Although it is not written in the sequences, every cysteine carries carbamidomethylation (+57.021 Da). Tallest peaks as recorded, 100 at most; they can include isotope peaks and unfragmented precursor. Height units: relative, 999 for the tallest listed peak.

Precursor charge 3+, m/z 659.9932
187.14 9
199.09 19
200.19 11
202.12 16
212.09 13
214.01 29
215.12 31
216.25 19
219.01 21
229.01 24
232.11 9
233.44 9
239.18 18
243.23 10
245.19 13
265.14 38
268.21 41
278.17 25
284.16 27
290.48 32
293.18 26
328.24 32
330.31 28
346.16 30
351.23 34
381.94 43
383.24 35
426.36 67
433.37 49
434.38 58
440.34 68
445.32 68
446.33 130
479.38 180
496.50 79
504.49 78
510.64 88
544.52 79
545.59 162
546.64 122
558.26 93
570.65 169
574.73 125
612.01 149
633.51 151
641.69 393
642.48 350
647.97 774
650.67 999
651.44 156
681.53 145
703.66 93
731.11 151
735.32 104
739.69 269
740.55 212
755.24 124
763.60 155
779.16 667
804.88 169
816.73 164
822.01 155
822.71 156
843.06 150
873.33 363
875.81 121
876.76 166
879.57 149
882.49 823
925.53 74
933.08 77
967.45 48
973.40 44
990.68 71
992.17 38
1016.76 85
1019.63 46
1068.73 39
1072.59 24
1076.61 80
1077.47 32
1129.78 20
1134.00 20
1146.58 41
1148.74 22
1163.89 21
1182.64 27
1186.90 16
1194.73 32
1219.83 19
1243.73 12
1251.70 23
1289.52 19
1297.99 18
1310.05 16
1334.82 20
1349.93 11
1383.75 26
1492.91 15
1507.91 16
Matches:
1) TLMLLHGLSSDETTYMR[Label:13C(6)15N(4)], probability 0.99
PTMs: a heavy SILAC label on R17; Molecular formula: C78[13C]6H138N18[15N]4O28S2; Explained intensity: 15%; Backbone bonds with an ion: 6 of 16; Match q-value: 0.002; Protein: S-formylglutathione hydrolase (estA, A0A0H3KFB7); Taxon: Staphylococcus aureus; Precursor neutral mass: 1976.958 Da; Stretches of unproven order: T1-L2, L4-L8, D11-E12, Y15-R17
Annotation:
y15++ 882.49
y3 479.38
b8 879.57
y5 681.53
a5 544.52
y7 925.53
b8++ 440.34
b3-H2O 328.24
b2 215.12
b3 346.16
y11-H2O 1251.70

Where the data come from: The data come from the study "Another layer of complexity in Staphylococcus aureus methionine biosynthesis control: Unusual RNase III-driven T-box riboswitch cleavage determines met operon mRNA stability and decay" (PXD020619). Sample species: Staphylococcus aureus subsp. aureus str. Newman. Conditions of this sample: strain: Newman; material: cells; medium: chemically defined medium without methionine; treatment: methionine addition after methionine deprivation; dose: 10 mM methionine. Digested with trypsin. Fragment m/z values are accurate only to about 0.5.